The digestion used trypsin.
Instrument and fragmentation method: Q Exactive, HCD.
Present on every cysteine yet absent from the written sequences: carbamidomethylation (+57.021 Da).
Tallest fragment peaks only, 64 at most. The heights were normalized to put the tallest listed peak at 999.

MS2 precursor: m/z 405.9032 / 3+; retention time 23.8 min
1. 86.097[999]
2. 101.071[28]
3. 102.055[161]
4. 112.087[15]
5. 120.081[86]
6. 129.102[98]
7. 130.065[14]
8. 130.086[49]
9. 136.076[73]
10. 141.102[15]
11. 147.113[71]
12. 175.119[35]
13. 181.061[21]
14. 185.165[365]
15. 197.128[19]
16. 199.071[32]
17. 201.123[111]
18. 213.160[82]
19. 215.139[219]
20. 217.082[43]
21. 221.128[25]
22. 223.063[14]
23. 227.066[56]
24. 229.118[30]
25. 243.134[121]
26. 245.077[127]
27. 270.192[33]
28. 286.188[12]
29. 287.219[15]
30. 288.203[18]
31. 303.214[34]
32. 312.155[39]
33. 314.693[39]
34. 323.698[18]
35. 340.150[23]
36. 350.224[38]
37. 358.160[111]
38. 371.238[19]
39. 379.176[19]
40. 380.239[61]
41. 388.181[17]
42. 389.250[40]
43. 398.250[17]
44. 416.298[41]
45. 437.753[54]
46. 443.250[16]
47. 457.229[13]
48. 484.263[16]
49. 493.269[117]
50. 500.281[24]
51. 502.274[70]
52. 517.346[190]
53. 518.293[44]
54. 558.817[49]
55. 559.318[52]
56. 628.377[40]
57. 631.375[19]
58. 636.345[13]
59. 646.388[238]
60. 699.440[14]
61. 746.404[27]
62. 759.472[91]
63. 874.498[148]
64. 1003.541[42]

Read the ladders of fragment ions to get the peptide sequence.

For precursor m/z 405.9032 and charge 3+: neutral mass 1214.688 Da.

y ladder, starting at 19.018 for water plus a proton, read from the C-terminus:
y1 147.113: +128.095 = K
y2 303.214: +156.101 = R
y3 416.298: +113.084 = L/I
y4 517.346: +101.048 = T
y5 646.388: +129.042 = E
y6 759.472: +113.084 = L/I
y7 874.498: +115.026 = D
y8 1003.541: +129.043 = E
Last y -> MH+ (whole peptide): 212.15 = a gap (could be L/I + V, in either order)

b series (read from the N-terminus; start 1.007, a proton):
b2 213.160: +212.153 = a gap (could be L/I + V, in either order)
b4 457.229: +244.069 = a gap (could be D + E, or M(+15.99) + P, in either order)

These steps get as far as <gap 212.153>EDLETLRK, leaving the gaps open. Mass does not tell L from I, so L stands for either.

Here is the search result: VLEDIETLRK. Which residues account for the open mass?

212.153 Da is VL, whose residues add up to 212.152.
Whole peptide: calculated 1214.687 Da, measured 1214.688.

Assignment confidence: 99%
Matched peaks: 86.097 is immonium L/I; 102.055 is immonium E; 112.087 is immonium R-NH3; 129.102 is y1-H2O; 130.086 is y1-NH3; 147.113 is y1; 185.165 is a2; 197.128 is internal TL-H2O; 201.123 is internal DI-CO; 213.160 is b2; 215.139 is internal TL; 217.082 is internal ED-CO; 227.066 is internal ED-H2O; 229.118 is internal DI; 243.134 is internal LE; 245.077 is internal ED; 270.192 is internal LR; 286.188 is y2-NH3; 303.214 is y2; 314.693 is y5-H2O(2+); 323.698 is y5(2+); 340.150 is internal LED-H2O; 358.160 is internal LED; 371.238 is y6-H2O(2+); 380.239 is y6(2+); 416.298 is y3; 437.753 is y7(2+); 457.229 is b4; 493.269 is y8-H2O(2+); 500.281 is internal ETLR; 502.274 is y8(2+); 517.346 is y4; 558.817 is y9(2+); 559.318 is y9(2+) 13C; 628.377 is y5-H2O; 646.388 is y5; 759.472 is y6; 874.498 is y7; 1003.541 is y8